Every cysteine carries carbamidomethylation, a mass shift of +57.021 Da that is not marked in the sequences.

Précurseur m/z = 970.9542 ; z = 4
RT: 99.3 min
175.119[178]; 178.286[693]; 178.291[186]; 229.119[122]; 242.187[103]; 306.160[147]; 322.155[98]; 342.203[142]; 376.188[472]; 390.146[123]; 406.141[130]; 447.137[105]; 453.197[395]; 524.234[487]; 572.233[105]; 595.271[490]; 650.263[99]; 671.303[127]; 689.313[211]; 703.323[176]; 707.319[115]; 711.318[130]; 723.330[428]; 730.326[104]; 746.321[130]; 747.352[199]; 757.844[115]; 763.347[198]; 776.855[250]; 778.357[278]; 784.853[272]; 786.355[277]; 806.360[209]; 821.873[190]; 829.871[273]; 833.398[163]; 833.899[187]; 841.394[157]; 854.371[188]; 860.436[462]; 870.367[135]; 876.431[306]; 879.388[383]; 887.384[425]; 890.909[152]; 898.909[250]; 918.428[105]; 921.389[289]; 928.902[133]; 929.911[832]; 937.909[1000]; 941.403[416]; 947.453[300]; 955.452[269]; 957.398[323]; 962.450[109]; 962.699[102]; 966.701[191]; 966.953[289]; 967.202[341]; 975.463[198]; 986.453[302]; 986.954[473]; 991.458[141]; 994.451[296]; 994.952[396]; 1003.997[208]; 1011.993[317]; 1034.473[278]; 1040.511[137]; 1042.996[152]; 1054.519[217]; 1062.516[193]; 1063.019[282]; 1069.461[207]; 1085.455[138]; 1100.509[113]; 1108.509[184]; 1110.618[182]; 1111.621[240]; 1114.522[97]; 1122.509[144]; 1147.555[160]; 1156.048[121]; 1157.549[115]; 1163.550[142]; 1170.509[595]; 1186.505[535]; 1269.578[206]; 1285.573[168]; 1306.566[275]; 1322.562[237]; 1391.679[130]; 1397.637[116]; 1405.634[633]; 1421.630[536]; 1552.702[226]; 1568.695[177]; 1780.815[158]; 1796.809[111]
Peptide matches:
- SGM[+15.9949]NPFLLDSEDVFIDLLTDSGTGAVTQSMQAAMM[+15.9949]R (70%)
- SGM[+15.9949]NPFLLDSEDVFIDLLTDSGTGAVTQSMQAAM[+15.9949]MR (25%)
Protein: Tryptophanase (tnaA, Q8XB34); Neutral mass: 3879.788 Da
Marked peaks under the best match: 175.12 [y1], 322.16 [y2], 342.20 [internal LLD], 376.19 [internal FID], 406.14 [b4], 447.14 [internal DSED], 453.20 [y3], 524.23 [y4], 595.27 [y5], 650.26 [b6], 723.33 [y6], 746.32 [b7-NH3], 763.35 [b7], 778.36 [y15^2], 821.87 [y16^2], 854.37 [y7], 876.43 [b8], 879.39 [y17^2], 921.39 [y18-NH3^2], 929.91 [y18^2], 941.40 [y8], 966.70 [p-NH3^4], 966.95 [p-NH3^4+i], 967.20 [p-NH3^4+2i], 986.45 [y19^2], 986.95 [y19^2+i], 991.46 [b9], 1034.47 [y20-NH3^2], 1043.00 [y20^2], 1069.46 [y9], 1100.51 [y21^2], 1170.51 [y10], 1269.58 [y11], 1322.56 [b12], 1397.64 [y13], 1421.63 [b13], 1568.70 [b14], 1796.81 [b16]

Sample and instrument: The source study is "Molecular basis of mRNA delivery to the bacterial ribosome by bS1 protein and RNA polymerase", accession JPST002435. organism=Escherichia coli. Experimental condition: fraction: peptide SEC fraction 5. Cleavage enzyme: trypsin. Which instrument and fragmentation? Orbitrap Fusion Lumos and HCD.